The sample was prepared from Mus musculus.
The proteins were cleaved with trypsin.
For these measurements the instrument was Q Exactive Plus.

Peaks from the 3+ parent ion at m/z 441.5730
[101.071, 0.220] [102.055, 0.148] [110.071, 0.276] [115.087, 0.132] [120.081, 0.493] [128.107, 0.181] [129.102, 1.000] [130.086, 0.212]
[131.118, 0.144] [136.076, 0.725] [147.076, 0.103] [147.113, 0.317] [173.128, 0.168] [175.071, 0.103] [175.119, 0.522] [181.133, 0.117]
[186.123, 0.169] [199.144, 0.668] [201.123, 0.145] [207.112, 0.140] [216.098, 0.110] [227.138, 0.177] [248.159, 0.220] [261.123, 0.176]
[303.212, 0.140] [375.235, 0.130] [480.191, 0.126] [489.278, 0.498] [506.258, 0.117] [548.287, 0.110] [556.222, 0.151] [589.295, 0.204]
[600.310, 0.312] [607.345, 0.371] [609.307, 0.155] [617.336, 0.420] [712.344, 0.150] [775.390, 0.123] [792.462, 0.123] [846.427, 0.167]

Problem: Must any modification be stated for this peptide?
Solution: No modifications to list.

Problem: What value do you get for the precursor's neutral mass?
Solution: It comes to 1321.697 Da, via (m/z − 1.00728) × 3.

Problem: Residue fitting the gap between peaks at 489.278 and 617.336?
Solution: Here the gap is 128.058, a match for glutamine (Q) with its residue mass of 128.059.

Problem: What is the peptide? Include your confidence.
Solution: DKYVTVQNTVR 99%

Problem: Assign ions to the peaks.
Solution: 175.119 y1 | 375.235 y3 | 489.278 y4 | 617.336 y5 | 506.258 b4 | 600.310 y5-NH3 | 589.295 b5-H2O | 101.071 Imm-Q | 136.076 Imm-Y

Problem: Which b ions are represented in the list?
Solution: b4.

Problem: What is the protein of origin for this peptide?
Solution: Acyl-coenzyme A thioesterase 9, mitochondrial (Acot9, Q9R0X4), residues 101 to 111 (other genes whose proteins hold it: 1).

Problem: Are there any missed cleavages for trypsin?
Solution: The count is 1, after K2.

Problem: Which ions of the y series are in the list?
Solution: y1, y3, y4 and y5.